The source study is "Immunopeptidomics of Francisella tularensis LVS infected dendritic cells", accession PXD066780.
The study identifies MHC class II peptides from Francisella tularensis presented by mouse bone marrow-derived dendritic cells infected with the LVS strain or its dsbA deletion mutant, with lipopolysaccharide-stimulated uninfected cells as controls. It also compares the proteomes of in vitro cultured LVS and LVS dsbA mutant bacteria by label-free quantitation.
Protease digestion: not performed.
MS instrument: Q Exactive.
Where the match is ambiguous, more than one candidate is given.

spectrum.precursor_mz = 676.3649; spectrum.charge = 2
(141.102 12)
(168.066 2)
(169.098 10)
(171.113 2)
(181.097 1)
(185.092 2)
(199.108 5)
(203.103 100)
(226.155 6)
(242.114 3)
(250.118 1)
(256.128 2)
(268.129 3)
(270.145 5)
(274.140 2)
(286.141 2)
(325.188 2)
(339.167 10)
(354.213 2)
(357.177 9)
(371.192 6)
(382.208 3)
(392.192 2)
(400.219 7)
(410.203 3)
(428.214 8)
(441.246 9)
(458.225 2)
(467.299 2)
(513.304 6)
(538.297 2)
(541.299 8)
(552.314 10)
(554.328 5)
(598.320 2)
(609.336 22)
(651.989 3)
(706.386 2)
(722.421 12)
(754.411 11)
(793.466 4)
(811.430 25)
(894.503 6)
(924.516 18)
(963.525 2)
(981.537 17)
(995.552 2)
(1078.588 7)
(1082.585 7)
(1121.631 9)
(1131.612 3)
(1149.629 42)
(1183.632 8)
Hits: {"APTSALGPKASPAPS": 0.99}
Elemental formula: C59H98N16O20
Precursor error: +0.7 ppm
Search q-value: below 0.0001
Protein: CCR4-NOT transcription complex subunit 3 (Cnot3, Q8K0V4)
Residues: 348-362
Organism: Mus musculus
Order taken from the database: A1-P2, P8-A10, P14-S15
Ion assignments: a2 = 141.102, b2 = 169.098, internal LG = 171.113, internal PT-H2O = 181.097, y2-H2O = 185.092, internal PT = 199.108, y2 = 203.103, internal PK = 226.155, y3-H2O = 256.128, internal PTS-H2O = 268.129, b3 = 270.145, y3 = 274.140, internal PTS = 286.141, b4-H2O = 339.167, internal GPKA = 354.213, b4 = 357.177, y4 = 371.192, a5 = 400.219, b5-H2O = 410.203, b5 = 428.214, y5 = 458.225, a6 = 513.304, b6 = 541.299, internal PKASPA = 552.314, b7 = 598.320, y8 = 754.411, y9 = 811.430, b10 = 894.503, y10 = 924.516, b11-H2O = 963.525, b11 = 981.537, y11 = 995.552, b12 = 1078.588, y12 = 1082.585, a13 = 1121.631, b13-H2O = 1131.612, b13 = 1149.629, y13 = 1183.632